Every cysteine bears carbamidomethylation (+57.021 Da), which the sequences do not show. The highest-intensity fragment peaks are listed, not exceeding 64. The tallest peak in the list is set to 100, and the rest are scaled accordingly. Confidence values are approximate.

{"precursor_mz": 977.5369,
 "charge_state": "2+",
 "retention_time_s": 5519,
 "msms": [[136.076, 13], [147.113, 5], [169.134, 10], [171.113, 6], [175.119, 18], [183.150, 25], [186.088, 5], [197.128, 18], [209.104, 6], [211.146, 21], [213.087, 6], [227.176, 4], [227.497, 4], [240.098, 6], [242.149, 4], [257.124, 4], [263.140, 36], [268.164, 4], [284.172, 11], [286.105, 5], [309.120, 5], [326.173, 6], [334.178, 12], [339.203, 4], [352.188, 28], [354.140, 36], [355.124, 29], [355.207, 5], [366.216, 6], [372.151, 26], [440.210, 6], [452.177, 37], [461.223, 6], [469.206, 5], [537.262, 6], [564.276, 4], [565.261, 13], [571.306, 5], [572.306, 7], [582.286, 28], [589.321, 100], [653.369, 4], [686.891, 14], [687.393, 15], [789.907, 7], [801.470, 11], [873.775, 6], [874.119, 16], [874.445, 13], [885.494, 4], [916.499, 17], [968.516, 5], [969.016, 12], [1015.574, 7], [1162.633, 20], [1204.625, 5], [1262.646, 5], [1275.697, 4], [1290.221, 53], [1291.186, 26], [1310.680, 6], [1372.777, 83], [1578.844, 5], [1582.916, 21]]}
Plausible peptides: {"QGADPLPLFVDLVPHAHK": "very likely"}
PTMs: none
Monoisotopic mass: 1953.0472 Da
Precursor error: +6.1 ppm
Backbone bonds with an ion: 14 of 17
Protein: Uncharacterized protein (MXAN_4180, Q1D4R8)
Observed mass: 1953.059 Da
Order taken from the database: Q1-G2, L12-V13, P14-H15
Labelled peaks:
mz,ion
147.113,y1+
169.134,internal VP-CO
183.150,internal PL-CO
186.088,b2+
197.128,internal VP
209.104,internal HA
211.146,internal PL
213.087,internal DP
240.098,b3-NH3+
257.124,b3+
284.172,y2+
326.173,internal DPL
354.140,b4-H2O+
355.124,b4-NH3+
355.207,y3+
372.151,b4+
452.177,b5-NH3+
469.206,b5+
564.276,b6-H2O+
565.261,b6-NH3+
572.306,internal PLFVD
582.286,b6+
589.321,y5+
686.891,y12++
687.393,y12++ iso1
801.470,y7+
916.499,y8+
968.516,precursor-H2O++
969.016,precursor-NH3++
1015.574,y9+
1162.633,y10+
1275.697,y11+
1372.777,y12+
1582.916,y14+

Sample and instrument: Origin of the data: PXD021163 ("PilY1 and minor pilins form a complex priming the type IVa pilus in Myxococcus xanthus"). Origin (species): Myxococcus xanthus DK 1622. Experimental condition: strain: DK1622 derivative. Digestion: trypsin. The measurements were made on Q Exactive.